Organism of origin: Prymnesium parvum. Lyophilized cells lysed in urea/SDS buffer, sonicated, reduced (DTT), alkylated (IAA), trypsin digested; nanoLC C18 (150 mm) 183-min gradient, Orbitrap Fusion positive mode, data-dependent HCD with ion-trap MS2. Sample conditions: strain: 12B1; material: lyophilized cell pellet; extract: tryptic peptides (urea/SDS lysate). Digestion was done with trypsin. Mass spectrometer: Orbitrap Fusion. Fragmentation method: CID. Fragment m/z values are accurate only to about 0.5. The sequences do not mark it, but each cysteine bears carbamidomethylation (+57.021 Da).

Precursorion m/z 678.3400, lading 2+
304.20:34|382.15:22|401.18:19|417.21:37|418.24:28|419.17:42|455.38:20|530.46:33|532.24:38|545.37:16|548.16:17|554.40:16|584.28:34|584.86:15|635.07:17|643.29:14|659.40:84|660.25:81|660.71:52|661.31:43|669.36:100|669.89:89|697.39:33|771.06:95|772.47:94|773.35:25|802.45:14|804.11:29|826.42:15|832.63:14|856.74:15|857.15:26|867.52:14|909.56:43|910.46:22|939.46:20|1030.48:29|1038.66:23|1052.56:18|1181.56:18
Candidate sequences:
1) STEEHLELLER (0.99)
Modified residues: none; Formula: C57H94N16O22; Theoretical neutral mass: 1354.6729 Da; Cleavages seen: 9 of 10; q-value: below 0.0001; From protein: Uncharacterized protein (AB1Y20_002960, A0AB34JBU8); Species: Prymnesium parvum; Neutral mass: 1354.665 Da; Stretches of unproven order: T2-E3
Peak labels:
304.20 → y2
417.21 → y3
530.46 → y4
659.40 → y5
772.47 → y6
909.56 → y7
455.38 → y7^2
1038.66 → y8
635.07 → y10^2
584.28 → b5
697.39 → b6
826.42 → b7
939.46 → b8
1052.56 → b9
1181.56 → b10
419.17 → a4
669.36 → precursor-H2O^2
773.35 → y6 13C
910.46 → y7 13C